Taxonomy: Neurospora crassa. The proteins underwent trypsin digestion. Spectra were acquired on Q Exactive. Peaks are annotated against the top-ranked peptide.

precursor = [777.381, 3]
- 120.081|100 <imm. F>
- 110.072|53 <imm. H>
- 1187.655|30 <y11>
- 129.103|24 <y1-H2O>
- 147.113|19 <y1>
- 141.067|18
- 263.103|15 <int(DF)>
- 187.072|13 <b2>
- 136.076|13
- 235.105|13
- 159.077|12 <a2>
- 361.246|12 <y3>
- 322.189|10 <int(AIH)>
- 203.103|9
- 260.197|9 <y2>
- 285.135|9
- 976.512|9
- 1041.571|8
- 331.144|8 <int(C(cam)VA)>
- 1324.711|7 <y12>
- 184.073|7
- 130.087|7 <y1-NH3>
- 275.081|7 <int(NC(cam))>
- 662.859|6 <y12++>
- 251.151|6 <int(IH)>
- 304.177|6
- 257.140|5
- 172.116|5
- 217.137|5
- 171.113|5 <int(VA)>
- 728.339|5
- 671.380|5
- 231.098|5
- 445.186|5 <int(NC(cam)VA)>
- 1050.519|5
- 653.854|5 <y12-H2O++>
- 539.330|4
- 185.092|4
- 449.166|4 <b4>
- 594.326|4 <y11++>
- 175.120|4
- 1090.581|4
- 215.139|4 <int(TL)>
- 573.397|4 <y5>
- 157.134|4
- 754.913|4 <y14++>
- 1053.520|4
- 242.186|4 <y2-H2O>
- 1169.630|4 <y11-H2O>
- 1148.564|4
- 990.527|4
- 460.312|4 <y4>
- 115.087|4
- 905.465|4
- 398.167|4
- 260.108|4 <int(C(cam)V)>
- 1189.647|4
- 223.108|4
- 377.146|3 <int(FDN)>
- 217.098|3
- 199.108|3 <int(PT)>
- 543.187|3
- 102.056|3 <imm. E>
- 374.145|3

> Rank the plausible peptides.
ADFDNC(cam)VAIHPTSAEELVTLK, confident, 99%

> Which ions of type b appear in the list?
b2 and b4.

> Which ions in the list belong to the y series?
y1, y2, y3, y4, y5, y11, y12 and y14.